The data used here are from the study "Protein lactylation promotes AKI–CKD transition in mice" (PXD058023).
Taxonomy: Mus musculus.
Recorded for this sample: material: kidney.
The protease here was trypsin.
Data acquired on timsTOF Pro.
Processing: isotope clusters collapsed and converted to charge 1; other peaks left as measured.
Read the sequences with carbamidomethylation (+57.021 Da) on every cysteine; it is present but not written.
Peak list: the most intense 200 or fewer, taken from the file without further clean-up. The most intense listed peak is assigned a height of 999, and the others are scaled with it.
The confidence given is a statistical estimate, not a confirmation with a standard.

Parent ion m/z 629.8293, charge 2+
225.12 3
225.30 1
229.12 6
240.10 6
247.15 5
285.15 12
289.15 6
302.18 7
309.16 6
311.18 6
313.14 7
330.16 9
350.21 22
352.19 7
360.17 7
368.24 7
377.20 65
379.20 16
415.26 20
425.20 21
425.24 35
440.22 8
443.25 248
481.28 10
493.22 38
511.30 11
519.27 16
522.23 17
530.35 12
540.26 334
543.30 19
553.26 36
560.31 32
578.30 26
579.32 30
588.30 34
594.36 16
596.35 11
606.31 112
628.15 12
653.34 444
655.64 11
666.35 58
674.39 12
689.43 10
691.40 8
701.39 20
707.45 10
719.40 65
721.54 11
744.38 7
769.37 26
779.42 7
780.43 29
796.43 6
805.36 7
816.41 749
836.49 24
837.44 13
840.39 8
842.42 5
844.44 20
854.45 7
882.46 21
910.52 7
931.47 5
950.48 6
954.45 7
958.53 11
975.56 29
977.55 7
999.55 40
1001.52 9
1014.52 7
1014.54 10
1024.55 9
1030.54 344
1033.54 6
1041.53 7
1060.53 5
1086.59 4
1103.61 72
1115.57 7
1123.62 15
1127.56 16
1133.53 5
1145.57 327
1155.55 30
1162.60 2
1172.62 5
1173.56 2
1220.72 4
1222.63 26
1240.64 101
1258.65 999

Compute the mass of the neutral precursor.
By the relation M = (m/z − 1.00728) × 2, M is 1257.644 Da.

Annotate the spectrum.
229.12 -> b2 | 330.16 -> int DK[+86.0368] | 360.17 -> y3-NH3 | 377.20 -> y3 | 415.26 -> a3 | 425.24 -> b3-H2O | 443.25 -> b3 | 540.26 -> y4 | 588.30 -> b4-H2O | 606.31 -> b4 | 653.34 -> y5 | 701.39 -> b5-H2O | 719.40 -> b5 | 816.41 -> y6 | 882.46 -> b6 | 1030.54 -> y7 | 1127.56 -> y8-H2O | 1145.57 -> y8 | 1258.65 -> prec

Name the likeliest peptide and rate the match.
IDK[+86.0368]YLYAMR, highly likely, 90%

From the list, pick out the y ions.
y3, y4, y5, y6, y7 and y8.

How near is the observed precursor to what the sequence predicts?
That is an error of +1.0 ppm, since the calculated m/z is 629.8286.

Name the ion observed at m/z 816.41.
m/z 816.41 is identified as y6, representing the last 6 residues (YLYAMR), charge 1+.